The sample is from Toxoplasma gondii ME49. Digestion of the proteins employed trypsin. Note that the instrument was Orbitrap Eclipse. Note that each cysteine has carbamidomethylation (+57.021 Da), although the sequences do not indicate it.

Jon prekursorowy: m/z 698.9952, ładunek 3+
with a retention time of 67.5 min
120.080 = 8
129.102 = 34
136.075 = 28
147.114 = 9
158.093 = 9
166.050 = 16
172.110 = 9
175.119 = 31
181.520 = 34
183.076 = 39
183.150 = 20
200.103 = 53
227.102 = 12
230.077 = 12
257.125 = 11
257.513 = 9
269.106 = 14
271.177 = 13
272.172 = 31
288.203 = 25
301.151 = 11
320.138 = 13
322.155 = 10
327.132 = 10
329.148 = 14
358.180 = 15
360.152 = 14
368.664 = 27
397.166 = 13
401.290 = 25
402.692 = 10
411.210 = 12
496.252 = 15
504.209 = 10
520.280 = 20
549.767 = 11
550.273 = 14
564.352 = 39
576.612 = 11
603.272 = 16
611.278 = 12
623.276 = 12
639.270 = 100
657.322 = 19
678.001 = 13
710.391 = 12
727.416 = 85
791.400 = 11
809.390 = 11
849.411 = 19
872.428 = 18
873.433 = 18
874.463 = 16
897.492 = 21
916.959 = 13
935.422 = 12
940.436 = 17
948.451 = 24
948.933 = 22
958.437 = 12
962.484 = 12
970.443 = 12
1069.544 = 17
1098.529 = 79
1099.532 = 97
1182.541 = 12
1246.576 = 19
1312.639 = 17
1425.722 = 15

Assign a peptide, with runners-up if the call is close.
AQYDKLNADDSM(+15.99)YYILR, 90%

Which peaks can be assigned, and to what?
175.119 (y1 +R), 288.203 (y2 +L), 401.290 (y3 +I), 564.352 (y4 +Y), 727.416 (y5 +Y), 874.463 (y6 +M(+15.99)), 809.390 (y13^2), 948.451 (y15^2 +YD), 200.103 (b2 +AQ), 611.278 (b11^2), 158.093 (y1-17), 271.177 (y2-17), 710.391 (y5-17), 897.492 (y7-64), 623.276 (y10-17^2), 183.076 (b2-17), 172.110 (a2), 520.280 (internal YDKL), 136.075 (imm(Y))
Another precursor seems to contribute: MHQQNPLM(+15.99)PEYNVWYK (3+), giving 147.114 (y1), 269.106 (b2), 397.166 (b3), 639.270 (b5), 849.411 (b7), 872.428 (y6), 1098.529 (y8)